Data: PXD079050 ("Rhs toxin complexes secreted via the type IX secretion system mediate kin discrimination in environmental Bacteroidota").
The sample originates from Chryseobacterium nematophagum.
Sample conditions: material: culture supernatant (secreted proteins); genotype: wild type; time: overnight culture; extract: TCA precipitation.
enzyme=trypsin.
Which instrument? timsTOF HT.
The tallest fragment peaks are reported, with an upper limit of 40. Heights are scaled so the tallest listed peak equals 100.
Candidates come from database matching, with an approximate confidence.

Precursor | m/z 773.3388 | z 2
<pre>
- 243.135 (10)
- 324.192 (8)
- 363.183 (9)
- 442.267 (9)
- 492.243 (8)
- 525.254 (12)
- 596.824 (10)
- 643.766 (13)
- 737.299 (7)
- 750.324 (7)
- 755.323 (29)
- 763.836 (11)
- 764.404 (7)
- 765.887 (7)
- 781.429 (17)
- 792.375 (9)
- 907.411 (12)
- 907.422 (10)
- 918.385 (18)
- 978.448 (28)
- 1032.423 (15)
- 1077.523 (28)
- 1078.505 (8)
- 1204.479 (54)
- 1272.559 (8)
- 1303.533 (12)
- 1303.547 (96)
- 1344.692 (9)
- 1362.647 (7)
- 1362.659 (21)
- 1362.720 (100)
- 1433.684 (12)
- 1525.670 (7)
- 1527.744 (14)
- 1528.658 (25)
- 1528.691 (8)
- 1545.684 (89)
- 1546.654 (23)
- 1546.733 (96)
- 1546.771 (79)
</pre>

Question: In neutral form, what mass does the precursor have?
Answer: M = (m/z − 1.00728) × 2 = 1544.663 Da.

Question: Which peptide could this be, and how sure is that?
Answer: EIVGDNYNDYSEK 0.99

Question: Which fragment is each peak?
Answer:
| m/z | ion |
|---|---|
| 755.323 | y6 |
| 918.385 | y7 |
| 1032.423 | y8 |
| 1204.479 | y10 |
| 1303.547 | y11 |
| 243.135 | b2 |
| 643.766 | y11-NH3++ |
| 324.192 | b3-H2O |

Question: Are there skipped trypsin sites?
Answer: None were missed.

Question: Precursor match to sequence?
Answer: theoretical_mz=773.3388; error=0.0 ppm.

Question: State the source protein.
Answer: Peptidase S8 (D1632_14605, A0A3M7L7S0), residues 274 to 286; it is shared, with other genes numbering 1.